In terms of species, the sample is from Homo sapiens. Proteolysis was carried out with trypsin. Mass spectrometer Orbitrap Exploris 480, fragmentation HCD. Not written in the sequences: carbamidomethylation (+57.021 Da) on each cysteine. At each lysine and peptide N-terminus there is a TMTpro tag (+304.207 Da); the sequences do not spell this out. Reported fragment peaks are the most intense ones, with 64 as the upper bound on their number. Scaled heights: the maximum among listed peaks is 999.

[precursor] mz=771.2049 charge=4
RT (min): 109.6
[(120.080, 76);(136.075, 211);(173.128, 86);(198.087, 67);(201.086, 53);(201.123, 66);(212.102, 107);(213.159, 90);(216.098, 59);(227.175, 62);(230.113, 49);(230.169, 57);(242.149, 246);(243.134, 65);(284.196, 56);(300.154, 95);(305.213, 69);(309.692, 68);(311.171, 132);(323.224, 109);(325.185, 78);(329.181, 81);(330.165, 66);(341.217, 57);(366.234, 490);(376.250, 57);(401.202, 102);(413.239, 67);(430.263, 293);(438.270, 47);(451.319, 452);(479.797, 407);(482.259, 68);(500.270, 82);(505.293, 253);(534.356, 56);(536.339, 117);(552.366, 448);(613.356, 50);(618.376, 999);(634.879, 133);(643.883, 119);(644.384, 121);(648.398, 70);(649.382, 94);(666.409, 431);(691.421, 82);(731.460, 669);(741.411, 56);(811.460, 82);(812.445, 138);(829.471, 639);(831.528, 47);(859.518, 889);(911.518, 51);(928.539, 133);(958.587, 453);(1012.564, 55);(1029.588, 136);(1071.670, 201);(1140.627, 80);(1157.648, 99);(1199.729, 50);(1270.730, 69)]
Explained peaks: 451.319 y1 +K | 552.366 y2 +T | 666.409 y3 +N | 829.471 y4 +Y | 928.539 y5 +V | 1029.588 y6 +T | 1157.648 y7 +Q | 1270.730 y8 +I | 376.250 b1 +A | 505.293 b2 +E | 618.376 b3 +L | 731.460 b4 +L | 859.518 b5 +Q | 958.587 b6 +V | 1071.670 b7 +L | 1199.729 b8 +Q | 534.356 y2-H2O | 648.398 y3-H2O | 649.382 y3-NH3 | 811.460 y4-H2O | 812.445 y4-NH3 | 911.518 y5-NH3 | 1012.564 y6-NH3 | 1140.627 y7-NH3 | 831.528 a5 | 173.128 internal-SL-CO | 198.087 internal-QS-H2O | 201.086 internal-EA | 201.123 internal-SL | 212.102 internal-QT-H2O | 213.159 internal-VL | 216.098 internal-QS | 227.175 internal-LL | 230.113 internal-QT | 242.149 internal-LQ | 243.134 internal-EL | 284.196 internal-AVL | 300.154 internal-EAV | 311.171 internal-LQS-H2O | 329.181 internal-LQS | 330.165 internal-SLE | 341.217 internal-LQV | 401.202 internal-SLEA | 413.239 internal-LEAV | 136.075 Y immonium | 305.213 tag ion
Match: AELLQVLQSLEAVLIQTVYNTK
Match confidence: almost certain, 99%
Mods: only the fixed ones | Formula: C128[13C]14H239N29[15N]4O41 | Precursor error: -2.5 ppm | Intensity explained: 78% | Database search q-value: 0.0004 | Protein: Basement membrane-specific heparan sulfate proteoglycan core protein (HSPG2, P98160) | Protein positions: 680-701 | Stretches of unproven order: S9-L14